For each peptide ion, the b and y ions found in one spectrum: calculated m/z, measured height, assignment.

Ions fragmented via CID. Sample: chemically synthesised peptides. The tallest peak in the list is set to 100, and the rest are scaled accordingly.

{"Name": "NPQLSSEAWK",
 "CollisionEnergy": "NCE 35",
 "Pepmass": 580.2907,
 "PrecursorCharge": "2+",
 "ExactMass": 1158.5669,
 "mz": [212.103, 310.656, 333.192, 340.162, 354.172, 404.229, 410.714, 453.246, 474.743, 523.269, 533.272, 540.278, 620.304, 627.310, 707.336, 756.352, 820.420, 827.389, 948.479, 1013.469, 1045.531],
 "relInt": [3, 1, 10, 13, 2, 8, 1, 18, 12, 100, 13, 6, 22, 1, 59, 2, 33, 4, 14, 7, 1],
 "ion": ["b2", "y5++", "y2", "b3", "y6++", "y3", "y7++", "b4", "y8++", "y9++", "y4", "b5", "y5", "b6", "y6", "b7", "y7", "b8", "y8", "b9", "y9"]}

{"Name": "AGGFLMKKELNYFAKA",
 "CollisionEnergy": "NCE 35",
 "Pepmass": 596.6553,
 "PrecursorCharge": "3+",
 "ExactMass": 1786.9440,
 "mz": [186.087, 218.150, 289.187, 300.163, 333.156, 353.191, 357.184, 413.727, 417.239, 436.255, 446.240, 478.248, 481.760, 538.302, 542.295, 577.280, 599.319, 606.343, 671.863, 676.855, 705.375, 713.362, 728.405, 750.389, 785.908, 801.939, 826.446, 830.450, 833.470, 849.955, 858.961, 955.488, 962.513, 1075.597, 1083.583, 1189.640, 1211.678, 1342.719, 1352.703, 1499.771, 1570.809],
 "relInt": [3, 8, 9, 2, 12, 2, 2, 2, 3, 22, 15, 6, 21, 21, 21, 25, 3, 17, 35, 13, 11, 32, 96, 21, 100, 30, 13, 39, 9, 64, 43, 8, 5, 4, 7, 1, 1, 1, 1, 1, 1],
 "ion": ["b3", "y2", "y3", "y5++", "b4", "b7++", "y6++", "y7++", "b8++", "y4", "b5", "y8++", "b9++", "b10++", "y9++", "b6", "y5", "y10++", "y11++", "b12++", "b7", "y6", "y12++", "b13++", "b14++", "y13++", "y7", "y14++", "b8", "b15++", "y15++", "y8", "b9", "b10", "y9", "b11", "y10", "y11", "b12", "b13", "b14"]}

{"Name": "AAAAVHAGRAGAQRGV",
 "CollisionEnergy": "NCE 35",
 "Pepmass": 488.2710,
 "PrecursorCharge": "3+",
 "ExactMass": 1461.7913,
 "mz": [143.081, 166.108, 175.108, 214.119, 230.137, 265.656, 285.156, 296.664, 325.174, 331.209, 384.224, 403.225, 459.267, 467.254, 471.765, 502.773, 521.283, 530.305, 540.294, 566.802, 587.326, 589.829, 592.320, 625.347, 644.853, 649.342, 658.363, 660.866, 696.384, 805.443, 871.486, 876.480, 933.501, 942.523, 1004.538],
 "relInt": [1, 1, 1, 8, 1, 1, 10, 1, 1, 1, 5, 2, 1, 1, 14, 1, 4, 1, 100, 1, 2, 36, 3, 23, 1, 1, 2, 37, 5, 1, 1, 1, 1, 1, 1],
 "ion": ["b2", "y3++", "y2", "b3", "y4++", "y5++", "b4", "b7++", "b8++", "y3", "b5", "b9++", "y4", "b11++", "y10++", "b12++", "b6", "y5", "y11++", "b13++", "y6", "y12++", "b7", "y13++", "b14++", "b8", "y7", "y14++", "y15++", "b9", "y9", "b10", "b11", "y10", "b12"]}

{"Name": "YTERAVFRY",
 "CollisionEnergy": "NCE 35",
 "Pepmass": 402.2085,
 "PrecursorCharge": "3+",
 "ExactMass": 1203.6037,
 "mz": [182.081, 243.129, 265.118, 275.635, 292.663, 311.153, 328.182, 338.182, 360.687, 394.161, 406.232, 434.222, 470.754, 485.251, 512.272, 521.277, 550.262, 584.319, 621.299, 655.356, 720.367],
 "relInt": [1, 1, 9, 1, 1, 2, 1, 6, 4, 1, 1, 1, 100, 22, 4, 65, 1, 2, 2, 1, 1],
 "ion": ["y1", "y3++", "b2", "b4++", "y4++", "b5++", "y5++", "y2", "b6++", "b3", "y6++", "b7++", "y7++", "y3", "b8++", "y8++", "b4", "y4", "b5", "y5", "b6"]}

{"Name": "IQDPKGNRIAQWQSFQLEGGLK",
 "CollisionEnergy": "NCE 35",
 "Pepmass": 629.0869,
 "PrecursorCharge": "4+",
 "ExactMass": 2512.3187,
 "mz": [242.150, 252.145, 260.197, 303.835, 308.687, 317.218, 320.177, 341.530, 357.177, 365.209, 372.716, 374.240, 377.198, 446.250, 454.230, 455.249, 489.766, 503.282, 511.791, 512.607, 547.309, 553.796, 587.653, 590.641, 611.339, 616.366, 633.327, 639.346, 644.674, 646.835, 687.373, 704.378, 710.865, 714.036, 719.724, 733.043, 744.425, 746.383, 752.050, 758.066, 768.408, 789.745, 802.925, 811.924, 880.976, 885.458, 891.493, 909.490, 949.487, 966.508, 978.525, 1006.029, 1022.574, 1030.555, 1070.550, 1106.584, 1127.572, 1292.663],
 "relInt": [6, 1, 1, 1, 5, 2, 1, 1, 24, 1, 10, 17, 1, 26, 1, 2, 14, 58, 2, 1, 9, 8, 2, 35, 30, 80, 11, 1, 2, 3, 3, 30, 6, 61, 55, 5, 100, 18, 15, 14, 62, 12, 35, 96, 1, 38, 25, 1, 36, 1, 39, 4, 1, 1, 1, 1, 5, 1],
 "ion": ["b2", "y5++", "y2", "b8+++", "y6++", "y3", "b6++", "b9+++", "b3", "b10+++", "y7++", "y4", "b7++", "y8++", "b4", "b8++", "y9++", "y5", "b9++", "b13+++", "b10++", "y10++", "y15+++", "b15+++", "b11++", "y6", "b16+++", "b6", "y17+++", "y11++", "y18+++", "b12++", "y12++", "b18+++", "y19+++", "b19+++", "y7", "y13++", "b20+++", "y20+++", "b13++", "b21+++", "y14++", "b14++", "y15++", "b15++", "y8", "b8", "b16++", "y17++", "y9", "b17++", "b9", "y18++", "b18++", "y10", "b20++", "y11"]}

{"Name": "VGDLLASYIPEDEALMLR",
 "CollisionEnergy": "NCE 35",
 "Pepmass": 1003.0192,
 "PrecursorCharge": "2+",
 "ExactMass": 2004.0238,
 "mz": [288.203, 385.208, 419.243, 498.292, 532.328, 537.268, 569.329, 603.365, 656.361, 718.858, 732.407, 754.377, 810.919, 819.425, 847.434, 867.461, 932.509, 953.485, 976.477, 1029.562, 1073.530, 1158.604, 1186.614, 1273.631, 1349.677, 1402.674, 1436.709, 1473.711, 1507.746, 1586.795, 1620.830, 1717.835, 1733.914, 1830.919, 1848.941],
 "relInt": [1, 1, 2, 2, 1, 1, 4, 1, 2, 1, 3, 1, 1, 11, 1, 1, 27, 1, 1, 1, 100, 1, 33, 1, 12, 1, 14, 1, 10, 1, 1, 1, 1, 1, 1],
 "ion": ["y2", "b4", "y3", "b5", "y4", "y9++", "b6", "y5", "b7", "y12++", "y6", "y13++", "y14++", "b8", "y7", "y15++", "b9", "y17++", "y8", "b10", "y9", "b11", "y10", "b12", "y11", "b13", "y12", "b14", "y13", "b15", "y14", "b16", "y15", "b17", "y16"]}

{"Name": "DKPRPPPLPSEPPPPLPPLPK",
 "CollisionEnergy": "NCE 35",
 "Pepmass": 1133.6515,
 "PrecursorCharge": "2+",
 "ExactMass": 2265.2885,
 "mz": [341.182, 357.250, 454.302, 497.283, 543.309, 551.355, 591.350, 594.336, 607.830, 656.356, 664.439, 683.392, 691.389, 704.883, 739.935, 753.409, 761.492, 788.441, 788.461, 801.936, 836.987, 858.478, 858.545, 885.514, 901.525, 907.004, 955.530, 955.598, 963.564, 998.578, 1012.072, 1012.091, 1052.650, 1060.599, 1076.138, 1085.610, 1181.693, 1214.653, 1268.725, 1311.706, 1365.778, 1408.758, 1478.862, 1505.811, 1575.915, 1602.864, 1672.967, 1715.948, 1770.020, 1813.001, 1910.053, 1926.121],
 "relInt": [1, 1, 1, 3, 1, 22, 1, 1, 1, 1, 1, 1, 1, 1, 1, 1, 1, 1, 1, 1, 1, 10, 10, 2, 3, 4, 6, 6, 4, 5, 29, 29, 28, 4, 100, 1, 1, 26, 1, 3, 5, 2, 1, 1, 1, 1, 1, 32, 6, 1, 1, 1],
 "ion": ["b3", "y3", "y4", "b4", "b10++", "y5", "y11++", "b5", "b11++", "b12++", "y6", "y13++", "b6", "b13++", "y14++", "b14++", "y7", "b7", "y15++", "b15++", "y16++", "b16++", "y8", "y17++", "b8", "b17++", "b18++", "y9", "y18++", "b9", "b19++", "y19++", "y10", "b20++", "y20++", "b10", "y11", "b11", "y12", "b12", "y13", "b13", "y14", "b14", "y15", "b15", "y16", "b16", "y17", "b17", "b18", "y18"]}

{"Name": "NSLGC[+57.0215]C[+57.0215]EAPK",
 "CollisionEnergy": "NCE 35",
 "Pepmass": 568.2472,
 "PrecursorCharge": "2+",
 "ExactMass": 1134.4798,
 "mz": [202.082, 244.166, 315.166, 315.203, 372.188, 382.657, 411.168, 444.245, 467.710, 511.226, 532.218, 604.276, 692.249, 764.307, 821.292, 821.328, 892.329, 934.412, 989.382, 1021.444],
 "relInt": [8, 19, 35, 35, 6, 1, 2, 3, 30, 12, 3, 8, 1, 14, 100, 100, 13, 31, 1, 1],
 "ion": ["b2", "y2", "b3", "y3", "b4", "y6++", "y7++", "y4", "y8++", "y9++", "b5", "y5", "b6", "y6", "b7", "y7", "b8", "y8", "b9", "y9"]}

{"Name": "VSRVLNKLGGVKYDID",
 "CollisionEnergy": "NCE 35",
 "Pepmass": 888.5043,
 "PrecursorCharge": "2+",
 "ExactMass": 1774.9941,
 "mz": [343.209, 362.156, 433.716, 442.277, 455.795, 484.306, 490.258, 512.817, 525.219, 554.306, 555.361, 562.351, 611.327, 626.398, 653.314, 667.869, 669.404, 707.930, 717.404, 752.383, 765.444, 795.454, 797.499, 809.404, 821.986, 838.970, 866.425, 910.583, 967.605, 979.509, 1024.626, 1107.604, 1123.695, 1221.647, 1251.790, 1334.731, 1414.853, 1433.800, 1529.880, 1589.901],
 "relInt": [2, 1, 1, 2, 1, 1, 1, 1, 1, 1, 6, 5, 1, 19, 11, 1, 8, 10, 2, 1, 100, 3, 13, 4, 99, 2, 15, 13, 6, 5, 3, 3, 18, 4, 6, 1, 1, 1, 1, 1],
 "ion": ["b3", "y3", "y8++", "b4", "b8++", "b9++", "y9++", "b10++", "y4", "y10++", "b5", "b11++", "y11++", "b12++", "y5", "y12++", "b6", "b13++", "y13++", "y6", "b14++", "y14++", "b7", "y7", "b15++", "y15++", "y8", "b8", "b9", "y9", "b10", "y10", "b11", "y11", "b12", "y12", "b13", "y13", "b14", "y14"]}

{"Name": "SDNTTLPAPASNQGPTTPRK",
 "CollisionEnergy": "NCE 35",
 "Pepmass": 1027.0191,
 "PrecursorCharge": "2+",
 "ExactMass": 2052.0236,
 "mz": [303.214, 317.109, 400.267, 418.157, 501.314, 519.205, 543.289, 602.362, 627.333, 632.289, 662.852, 699.415, 711.378, 729.341, 756.436, 767.920, 800.378, 818.444, 868.968, 884.495, 897.431, 925.990, 953.966, 968.468, 983.503, 998.538, 1055.500, 1085.570, 1156.607, 1169.543, 1253.660, 1297.602, 1324.697, 1354.623, 1421.750, 1451.676, 1534.834, 1552.724, 1635.881, 1653.771, 1736.929, 1750.824, 1906.925],
 "relInt": [1, 1, 6, 1, 4, 1, 1, 1, 8, 3, 1, 4, 23, 1, 7, 9, 3, 3, 3, 4, 1, 29, 2, 2, 4, 7, 1, 6, 1, 1, 36, 1, 4, 1, 100, 1, 7, 1, 3, 2, 1, 1, 1],
 "ion": ["y2", "b3", "y3", "b4", "y4", "b5", "y10++", "y5", "y12++", "b6", "y13++", "y6", "y14++", "b7", "y7", "y15++", "b8", "y16++", "y17++", "y8", "b9", "y18++", "b19++", "b10", "y19++", "y9", "b11", "y10", "y11", "b12", "y12", "b13", "y13", "b14", "y14", "b15", "y15", "b16", "y16", "b17", "y17", "b18", "b19"]}

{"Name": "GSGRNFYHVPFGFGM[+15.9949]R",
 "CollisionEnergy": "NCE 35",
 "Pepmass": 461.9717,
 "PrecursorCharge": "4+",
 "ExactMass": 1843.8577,
 "mz": [145.061, 175.119, 190.092, 202.082, 236.617, 263.626, 292.136, 307.144, 310.151, 322.154, 340.167, 355.176, 372.518, 379.176, 391.683, 409.531, 414.197, 421.540, 440.548, 458.553, 472.226, 489.570, 496.568, 508.577, 509.746, 526.244, 532.261, 548.602, 557.589, 558.273, 583.266, 596.619, 619.295, 631.807, 660.318, 687.327, 730.334, 733.852, 744.348, 762.363, 782.358, 822.399, 827.387, 850.909, 919.417, 1018.485],
 "relInt": [1, 1, 2, 1, 1, 19, 8, 1, 1, 2, 1, 1, 1, 40, 1, 1, 2, 3, 14, 1, 1, 11, 1, 3, 4, 6, 1, 1, 1, 8, 8, 1, 1, 13, 100, 1, 1, 5, 1, 1, 1, 1, 1, 1, 1, 1],
 "ion": ["b2", "y1", "y3++", "b3", "b5++", "y4++", "y5++", "b8+++", "b6++", "y2", "b9+++", "y9+++", "b10+++", "y3", "b7++", "y10+++", "y7++", "b11+++", "b12+++", "y11+++", "b5", "b13+++", "y12+++", "b14+++", "b9++", "y4", "y9++", "y13+++", "b15+++", "b10++", "y5", "y15+++", "b6", "b11++", "b12++", "y11++", "y6", "b13++", "y12++", "b14++", "b7", "y13++", "y7", "y14++", "b8", "b9"]}

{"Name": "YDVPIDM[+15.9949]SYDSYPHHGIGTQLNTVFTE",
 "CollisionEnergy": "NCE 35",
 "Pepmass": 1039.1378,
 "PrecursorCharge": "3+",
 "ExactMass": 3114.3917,
 "mz": [378.166, 396.177, 475.219, 495.245, 588.303, 596.293, 703.330, 710.336, 777.389, 823.420, 825.915, 850.351, 850.365, 907.447, 918.880, 937.397, 947.391, 950.963, 951.478, 1052.526, 1090.008, 1100.460, 1109.547, 1133.524, 1146.997, 1203.539, 1215.487, 1222.631, 1279.653, 1302.519, 1311.084, 1416.712, 1465.583, 1650.823, 1836.753, 1900.919],
 "relInt": [30, 19, 4, 4, 11, 4, 7, 10, 8, 6, 32, 12, 12, 100, 7, 7, 15, 33, 30, 1, 10, 4, 11, 10, 4, 26, 10, 1, 4, 21, 8, 3, 4, 7, 1, 2],
 "ion": ["b3", "y3", "b4", "y4", "b5", "y5", "b6", "y6", "y14++", "y7", "y15++", "b14++", "b7", "y16++", "b15++", "b8", "b16++", "y17++", "y8", "y9", "y19++", "b9", "y10", "y20++", "b20++", "b21++", "b10", "y11", "y12", "b11", "b23++", "y13", "b12", "y15", "b15", "y17"]}